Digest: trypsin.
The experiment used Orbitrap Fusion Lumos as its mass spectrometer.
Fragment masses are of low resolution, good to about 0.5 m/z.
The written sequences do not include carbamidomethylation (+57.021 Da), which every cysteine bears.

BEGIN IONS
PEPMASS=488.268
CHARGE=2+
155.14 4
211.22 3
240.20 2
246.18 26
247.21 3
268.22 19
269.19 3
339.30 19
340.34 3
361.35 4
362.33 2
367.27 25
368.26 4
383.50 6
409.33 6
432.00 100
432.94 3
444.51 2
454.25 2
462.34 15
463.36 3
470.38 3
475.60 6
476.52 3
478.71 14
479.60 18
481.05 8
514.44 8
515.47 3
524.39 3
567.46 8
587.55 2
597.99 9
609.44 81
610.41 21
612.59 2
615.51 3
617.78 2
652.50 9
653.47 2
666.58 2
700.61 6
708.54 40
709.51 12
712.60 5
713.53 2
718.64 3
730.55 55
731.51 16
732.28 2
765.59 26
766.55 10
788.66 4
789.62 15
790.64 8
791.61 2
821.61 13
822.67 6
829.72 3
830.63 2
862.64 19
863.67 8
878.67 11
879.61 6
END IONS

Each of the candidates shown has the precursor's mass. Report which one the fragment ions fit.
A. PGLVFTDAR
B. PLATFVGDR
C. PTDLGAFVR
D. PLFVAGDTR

Option A: PGLVFTDAR.

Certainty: 0.99
Explained peaks:
  155.14 b2
  240.20 a3
  246.18 y2
  268.22 b3
  361.35 y3
  367.27 b4
  368.26 b4 13C
  462.34 y4
  463.36 y4 13C
  479.60 prec-18^2
  514.44 b5
  515.47 b5 13C
  587.55 a6
  609.44 y5
  610.41 y5 13C
  615.51 b6
  708.54 y6
  709.51 y6 13C
  712.60 b7-18
  713.53 b7-18 13C
  730.55 b7
  731.51 b7 13C
  821.61 y7
  822.67 y7 13C
  878.67 y8
  879.61 y8 13C